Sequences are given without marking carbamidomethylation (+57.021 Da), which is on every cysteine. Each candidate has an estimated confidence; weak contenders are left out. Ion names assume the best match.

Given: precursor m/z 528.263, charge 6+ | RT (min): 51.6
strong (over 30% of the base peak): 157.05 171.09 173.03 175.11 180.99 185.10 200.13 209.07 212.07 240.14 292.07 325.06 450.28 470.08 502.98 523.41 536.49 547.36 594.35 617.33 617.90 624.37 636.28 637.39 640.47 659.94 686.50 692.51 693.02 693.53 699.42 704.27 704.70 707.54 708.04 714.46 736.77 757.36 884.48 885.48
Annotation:
ion	m/z
y1	175.11
y3	450.28
y17^3	708.04
b2	292.07
y4 or b5	636.28
Candidate: YQDDNSLAHPNLFIEKADAEEKWFKR, probable
Modifications: none; Formula: C143H210N38O44; Calculated monoisotopic mass: 3163.5363 Da; Cleavages seen: 4 of 25; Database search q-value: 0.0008; Protein match: Serine/Arginine-related protein 53 (RSRC1, Q96IZ7); Residues: 294-319; Taxon: Homo sapiens; Observed mass: 3163.534 Da

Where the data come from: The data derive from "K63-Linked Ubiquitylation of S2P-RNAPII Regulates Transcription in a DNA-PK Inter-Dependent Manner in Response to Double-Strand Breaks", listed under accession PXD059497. Sampled organism(s): Homo sapiens. Sample conditions: strain: U2OS; material: cell lysate immunoprecipitate; treatment: neocarzinostatin; time: 2 h; antibody: S2P-RNAPII; extract: immunoprecipitation, on-bead digestion. The peptides come from proteins digested with trypsin. Peptides were fragmented with HCD and the spectra were recorded on Orbitrap Fusion Lumos. Fragment tolerance: 0.5 m/z.